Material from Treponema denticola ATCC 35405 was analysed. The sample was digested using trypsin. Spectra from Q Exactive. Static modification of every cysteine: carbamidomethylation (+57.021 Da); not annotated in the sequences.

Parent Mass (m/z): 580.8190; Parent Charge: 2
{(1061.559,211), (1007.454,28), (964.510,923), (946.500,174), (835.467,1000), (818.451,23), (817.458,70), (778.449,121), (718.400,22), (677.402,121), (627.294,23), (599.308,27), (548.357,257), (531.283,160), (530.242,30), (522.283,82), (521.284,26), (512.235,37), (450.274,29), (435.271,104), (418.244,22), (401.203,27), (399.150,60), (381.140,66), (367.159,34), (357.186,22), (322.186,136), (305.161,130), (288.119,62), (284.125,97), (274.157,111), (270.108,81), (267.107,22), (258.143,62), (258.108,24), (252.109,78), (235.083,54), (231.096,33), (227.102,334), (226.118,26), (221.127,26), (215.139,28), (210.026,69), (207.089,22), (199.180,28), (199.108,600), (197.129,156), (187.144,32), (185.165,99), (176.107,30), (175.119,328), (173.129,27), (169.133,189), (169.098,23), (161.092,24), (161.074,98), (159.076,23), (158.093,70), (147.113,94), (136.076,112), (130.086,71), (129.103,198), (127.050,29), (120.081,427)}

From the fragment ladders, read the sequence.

With a charge of 2+, the precursor at m/z 580.8190 amounts to 1159.623 Da as a neutral molecule.

y series | from C-terminus | start H2O + H+ (19.018):
y1 175.119: +156.101 = R
y2 322.186: +147.067 = F
y3 435.271: +113.085 = L/I
y4 548.357: +113.086 = L/I
y5 677.402: +129.045 = E
y6 778.449: +101.047 = T
y7 835.467: +57.018 = G
y8 964.510: +129.043 = E
y9 1061.559: +97.049 = P
Step from the last y ion to MH+: 99.07 = V

Assigned peptide VPEGTELIFR, theoretical mass 1159.624 Da. The steps do not tell L from I, so the letters chosen there are not shown by the ladders.

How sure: 99%
Peak identities: 175.119 y(1) | 322.186 y(2) | 435.271 y(3) | 548.357 y(4) | 677.402 y(5) | 778.449 y(6) | 835.467 y(7) | 418.244 y(7)^2 | 964.510 y(8) | 1061.559 y(9) | 531.283 y(9)^2 | 197.129 b(2) | 158.093 y(1)-NH3 | 305.161 y(2)-NH3 | 817.458 y(7)-H2O | 818.451 y(7)-NH3 | 946.500 y(8)-H2O | 522.283 y(9)-H2O^2 | 169.133 a(2) | 159.076 internal GT | 199.108 internal PE-CO | 227.102 internal PE | 231.096 internal TE | 270.108 internal EGT-H2O | 284.125 internal PEG | 288.119 internal EGT | 401.203 internal GTEL | 627.294 internal PEGTEL | 120.081 imm(F)